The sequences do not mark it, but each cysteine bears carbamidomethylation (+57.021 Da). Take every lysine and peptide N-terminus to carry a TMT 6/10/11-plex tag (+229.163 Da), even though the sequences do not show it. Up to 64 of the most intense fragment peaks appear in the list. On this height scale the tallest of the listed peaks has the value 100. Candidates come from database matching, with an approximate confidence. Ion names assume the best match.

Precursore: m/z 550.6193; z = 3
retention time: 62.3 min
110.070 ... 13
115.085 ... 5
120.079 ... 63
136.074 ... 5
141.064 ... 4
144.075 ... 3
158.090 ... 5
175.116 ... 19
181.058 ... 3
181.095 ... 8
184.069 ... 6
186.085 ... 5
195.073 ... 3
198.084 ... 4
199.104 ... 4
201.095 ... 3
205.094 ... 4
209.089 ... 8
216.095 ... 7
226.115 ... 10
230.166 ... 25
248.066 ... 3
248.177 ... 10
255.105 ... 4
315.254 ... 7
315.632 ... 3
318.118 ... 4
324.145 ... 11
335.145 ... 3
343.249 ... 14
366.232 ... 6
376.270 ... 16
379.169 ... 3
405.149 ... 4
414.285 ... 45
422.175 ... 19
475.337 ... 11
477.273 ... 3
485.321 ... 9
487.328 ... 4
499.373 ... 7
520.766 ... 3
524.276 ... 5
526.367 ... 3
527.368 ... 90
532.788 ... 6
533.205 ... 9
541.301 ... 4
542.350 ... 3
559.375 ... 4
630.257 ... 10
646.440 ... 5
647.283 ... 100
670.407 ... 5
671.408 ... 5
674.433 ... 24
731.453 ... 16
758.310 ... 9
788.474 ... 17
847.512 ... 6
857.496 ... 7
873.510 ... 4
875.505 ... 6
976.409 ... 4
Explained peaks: y1 +R = 175.116 | y2 +C = 335.145 | y3 +S = 422.175 | y5 +PQ = 647.283 | y5^2+ = 324.145 | y9 = 976.409 | b1 +I = 343.249 | b2 +A = 414.285 | b3 +L = 527.368 | b4 +F = 674.433 | b5 +G = 731.453 | b6 +G = 788.474 | b7 +S = 875.505 | y1-NH3 = 158.090 | y2-NH3 = 318.118 | y3-NH3 = 405.149 | y4-NH3 = 533.205 | y5-NH3 = 630.257 | y5-NH3^2+ = 315.632 | y6-NH3 = 758.310 | y6-H2O^2+ = 379.169 | b7-H2O = 857.496 | a1 = 315.254 | a3 = 499.373 | a4 = 646.440 | a7 = 847.512 | SQ-H2O internal = 198.084 | FG internal = 205.094 | SQ internal = 216.095 | QP internal = 226.115 | SC internal = 248.066 | immonium F = 120.079 | cleaved tag = 230.166
First choice: IALFGGSQPQSCR (high)
Modifications: only the fixed ones
Theoretical neutral mass: 1648.8558 Da
Mass error: -12.0 ppm
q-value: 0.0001
From protein: Kelch-like protein 7 (Klhl7, Q8BUL5)
Protein positions: 295-307
Organism: Mus musculus
Measured neutral mass: 1648.836 Da
Order taken from the database: P9-Q10

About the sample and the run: Species sampled: Mus musculus. Conditions of this sample: run type: fraction series; material: striatum; mixed conditions: vehicle + L-dopa and sitagliptin + L-dopa; fraction: fraction 01. The sample was digested using trypsin. The instrument was Orbitrap Exploris 240, and the fragmentation method was HCD.